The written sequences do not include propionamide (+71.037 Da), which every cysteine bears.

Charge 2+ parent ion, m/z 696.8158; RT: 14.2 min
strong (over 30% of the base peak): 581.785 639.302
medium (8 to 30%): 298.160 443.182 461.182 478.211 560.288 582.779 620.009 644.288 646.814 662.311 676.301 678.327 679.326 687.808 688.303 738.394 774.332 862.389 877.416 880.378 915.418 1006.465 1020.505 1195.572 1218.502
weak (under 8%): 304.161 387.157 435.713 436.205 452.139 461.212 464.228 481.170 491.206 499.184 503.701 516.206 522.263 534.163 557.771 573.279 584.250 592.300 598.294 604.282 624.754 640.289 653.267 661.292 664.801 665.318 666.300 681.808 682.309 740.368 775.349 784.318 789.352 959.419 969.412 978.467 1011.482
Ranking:
- DDREAQSICER	0.99
PTMs: only the fixed ones
Chemical formula: C53H89N19O23S
Calculated mass: 1391.6099 Da
Matched intensity: 47%
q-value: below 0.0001
Order not fixed by the main ion series: A5-Q6, S7-I8
Fragment ions: 304.161 y2 | 387.157 b3 | 461.182 y3-NH3 | 478.211 y3 | 499.184 b4-NH3 | 516.206 b4 | 573.279 y4-H2O | 581.785 y9²⁺ | 639.302 y10²⁺ | 661.292 y5-NH3 | 678.327 y5 | 687.808 prec-H2O²⁺ | 688.303 prec-NH3²⁺ | 784.318 b7-H2O | 789.352 y6-NH3 | 877.416 y7 | 915.418 b8 | 1006.465 y8 | 1218.502 b10

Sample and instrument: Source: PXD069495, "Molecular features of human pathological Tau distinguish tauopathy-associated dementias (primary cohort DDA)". The sample originates from Homo sapiens. Sample details: material: cerebral cortex; clinical group: Alzheimer disease; extract: sarkosyl-insoluble fraction. The proteins had been digested by trypsin. Mass spectrometer: timsTOF Pro.